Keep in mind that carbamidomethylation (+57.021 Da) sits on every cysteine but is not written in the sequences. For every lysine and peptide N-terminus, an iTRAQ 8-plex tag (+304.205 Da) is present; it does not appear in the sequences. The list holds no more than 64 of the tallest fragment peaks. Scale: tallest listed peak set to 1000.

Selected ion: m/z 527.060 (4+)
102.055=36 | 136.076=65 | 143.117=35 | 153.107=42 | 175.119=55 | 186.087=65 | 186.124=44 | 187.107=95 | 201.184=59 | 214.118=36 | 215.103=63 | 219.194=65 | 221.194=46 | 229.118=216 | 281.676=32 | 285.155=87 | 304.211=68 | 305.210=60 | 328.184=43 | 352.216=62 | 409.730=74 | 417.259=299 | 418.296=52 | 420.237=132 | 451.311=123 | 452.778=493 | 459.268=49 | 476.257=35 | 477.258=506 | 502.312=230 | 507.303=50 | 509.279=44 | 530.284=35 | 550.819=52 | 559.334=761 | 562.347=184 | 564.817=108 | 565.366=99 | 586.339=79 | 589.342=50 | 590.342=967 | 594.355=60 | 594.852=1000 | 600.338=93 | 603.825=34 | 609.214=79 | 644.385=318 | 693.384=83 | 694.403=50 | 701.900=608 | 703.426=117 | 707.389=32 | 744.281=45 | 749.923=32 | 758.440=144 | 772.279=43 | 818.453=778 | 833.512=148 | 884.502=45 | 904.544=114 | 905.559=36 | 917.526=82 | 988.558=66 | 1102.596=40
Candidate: DGILDVANVAPEKR
Match probability: 0.99
Modified residues: only the fixed ones | Formula: C78[13C]14H157N25[15N]2O28 | Calculated mass: 2104.2102 Da | Intensity explained: 83% | Backbone bonds with an ion: 12 of 13 | Protein: Amino acid transporter transmembrane domain-containing protein (PHATRDRAFT_50146, B7GD40) | Position in protein: 482-495 | Organism: Phaeodactylum tricornutum | Order not shown by the fragments: P11-E12
Identified fragments: 594.852: y(8)++, 590.342: b(3), 818.453: b(5), 559.334: y(7)++, 701.900: y(10)++, 477.258: b(2), 452.778: y(5)++, 644.385: y(9)++, 417.259: y(4)++, 502.312: y(6)++, 229.118: internal LD, 562.347: a(3), 833.512: y(4), 758.440: y(11)++, 420.237: b(1), 703.426: b(4), 904.544: y(5), 187.107: internal DV-CO, 285.155: internal VAN, 693.384: y(10)-NH3++, 917.526: b(6), 586.339: y(8)-NH3++, 304.211: y(2)++, 988.558: b(7), 186.087: internal AN, 215.103: internal DV, 305.210: whole tag, 175.119: y(1), 550.819: y(7)-NH3++, 186.124: internal NV-CO, 328.184: internal LDV, 1102.596: b(8), 214.118: internal NV, 102.055: imm(E), 749.923: y(11)-NH3++

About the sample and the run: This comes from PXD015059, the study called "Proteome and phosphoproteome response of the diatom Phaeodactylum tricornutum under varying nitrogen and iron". The sample was prepared from Phaeodactylum tricornutum. The sample: material: cells. Cleavage enzyme: trypsin. MS used: LTQ Orbitrap Velos.